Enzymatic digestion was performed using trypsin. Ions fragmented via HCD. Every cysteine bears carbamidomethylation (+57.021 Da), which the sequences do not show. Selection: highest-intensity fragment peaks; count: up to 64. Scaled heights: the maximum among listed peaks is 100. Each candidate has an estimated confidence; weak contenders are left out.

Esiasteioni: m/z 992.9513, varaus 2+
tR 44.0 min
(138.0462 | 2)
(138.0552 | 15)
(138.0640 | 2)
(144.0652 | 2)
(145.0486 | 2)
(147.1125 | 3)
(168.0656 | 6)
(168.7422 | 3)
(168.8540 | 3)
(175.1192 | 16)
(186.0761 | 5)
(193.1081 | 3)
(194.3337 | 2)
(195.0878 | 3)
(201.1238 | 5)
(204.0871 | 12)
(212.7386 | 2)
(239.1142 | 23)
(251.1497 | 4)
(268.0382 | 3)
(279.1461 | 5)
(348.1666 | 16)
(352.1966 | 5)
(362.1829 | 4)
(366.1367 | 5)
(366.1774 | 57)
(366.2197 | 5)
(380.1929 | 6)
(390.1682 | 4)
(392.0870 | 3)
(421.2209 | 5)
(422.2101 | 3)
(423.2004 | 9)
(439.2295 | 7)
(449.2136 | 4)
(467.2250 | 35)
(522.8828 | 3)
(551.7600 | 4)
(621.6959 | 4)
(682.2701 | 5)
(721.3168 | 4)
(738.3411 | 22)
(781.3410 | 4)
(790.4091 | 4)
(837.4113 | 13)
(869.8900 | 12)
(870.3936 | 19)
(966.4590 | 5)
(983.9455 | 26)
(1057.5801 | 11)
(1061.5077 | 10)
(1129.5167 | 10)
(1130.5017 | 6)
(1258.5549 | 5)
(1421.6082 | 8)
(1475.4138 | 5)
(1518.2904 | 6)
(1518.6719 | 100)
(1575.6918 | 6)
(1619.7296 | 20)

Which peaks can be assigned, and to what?
175.1192 y1 +R | 738.3411 y6 | 837.4113 y7 +V | 966.4590 y8 +E | 1129.5167 y9 +Y | 1258.5549 y10 +E | 1518.6719 y12 +PY | 1619.7296 y13 +T | 366.1774 b3 +DIH | 467.2250 b4 +T | 721.3168 y6-NH3 | 869.8900 y14-H2O(2+) | 348.1666 b3-H2O | 449.2136 b4-H2O | 201.1238 a2 | 439.2295 a4 | 983.9455 parent-H2O(2+) | 239.1142 int. HT | 251.1497 int. IH | 352.1966 int. IHT | 390.1682 int. PYE | 682.2701 int. PYEYE | 781.3410 int. PYEYEV | 870.3936 y14-H2O(2+)+i

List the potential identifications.
#1 DIHTPYEYEVPSTYDR, confident, 99%